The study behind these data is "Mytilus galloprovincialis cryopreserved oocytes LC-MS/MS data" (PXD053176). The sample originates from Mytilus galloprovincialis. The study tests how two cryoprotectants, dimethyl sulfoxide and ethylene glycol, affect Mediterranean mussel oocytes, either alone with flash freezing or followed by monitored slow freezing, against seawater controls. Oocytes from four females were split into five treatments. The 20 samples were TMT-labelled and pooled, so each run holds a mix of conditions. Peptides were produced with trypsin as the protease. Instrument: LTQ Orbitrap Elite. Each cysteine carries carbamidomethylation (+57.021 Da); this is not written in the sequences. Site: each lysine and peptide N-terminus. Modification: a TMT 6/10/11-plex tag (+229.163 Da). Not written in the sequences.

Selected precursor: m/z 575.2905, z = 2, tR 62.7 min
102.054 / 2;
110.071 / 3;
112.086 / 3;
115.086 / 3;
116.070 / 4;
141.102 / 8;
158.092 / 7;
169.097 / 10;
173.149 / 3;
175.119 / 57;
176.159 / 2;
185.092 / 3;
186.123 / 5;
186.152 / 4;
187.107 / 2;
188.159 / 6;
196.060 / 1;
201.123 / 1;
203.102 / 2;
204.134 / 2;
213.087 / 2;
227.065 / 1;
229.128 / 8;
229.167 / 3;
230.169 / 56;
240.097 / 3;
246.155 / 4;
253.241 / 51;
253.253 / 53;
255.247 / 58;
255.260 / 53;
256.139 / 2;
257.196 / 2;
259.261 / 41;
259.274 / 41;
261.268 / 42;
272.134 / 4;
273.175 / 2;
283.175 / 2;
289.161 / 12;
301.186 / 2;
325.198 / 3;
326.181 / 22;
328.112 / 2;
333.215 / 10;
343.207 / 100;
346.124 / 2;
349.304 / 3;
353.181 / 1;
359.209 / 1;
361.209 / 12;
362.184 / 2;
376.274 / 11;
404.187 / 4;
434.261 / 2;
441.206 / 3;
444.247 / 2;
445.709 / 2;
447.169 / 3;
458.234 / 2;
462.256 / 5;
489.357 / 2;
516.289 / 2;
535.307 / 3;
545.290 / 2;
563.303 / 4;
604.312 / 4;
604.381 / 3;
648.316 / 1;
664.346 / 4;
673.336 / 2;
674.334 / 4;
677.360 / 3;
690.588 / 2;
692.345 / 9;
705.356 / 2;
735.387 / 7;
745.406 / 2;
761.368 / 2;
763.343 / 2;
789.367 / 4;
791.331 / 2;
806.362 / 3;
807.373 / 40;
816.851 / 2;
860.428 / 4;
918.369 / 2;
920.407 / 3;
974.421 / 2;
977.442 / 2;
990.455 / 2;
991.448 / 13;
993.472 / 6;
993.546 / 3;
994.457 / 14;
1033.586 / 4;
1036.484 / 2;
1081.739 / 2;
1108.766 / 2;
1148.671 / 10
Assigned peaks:
102.054: E immonium
112.086: R-NH3 immonium
158.092: y1-NH3
175.119: y1
229.128: y2-NH3
230.169: intact tag
246.155: y2
325.198: y3-H2O
326.181: y3-NH3
328.112: internal TED-H2O
333.215: a1
343.207: y3
346.124: internal TED
361.209: b1
434.261: a2
441.206: y4-NH3
444.247: b2-H2O
447.169: internal TTED
458.234: y4
462.256: b2
535.307: a3
545.290: b3-H2O
563.303: b3
664.346: a4
674.334: b4-H2O
692.345: b4
789.367: y7
807.373: b5
Call: MTTEDPAR
How sure: very high, 99%
Could also be: none
PTMs: only the fixed ones | Formula: C44[13C]4H81N12[15N]O17S | Calculated mass: 1148.5699 Da | Precursor error: -3.0 ppm | Matched intensity: 40% | Bond coverage: 7 of 7 | Species: Mytilus galloprovincialis | Precursor neutral mass: 1148.566 Da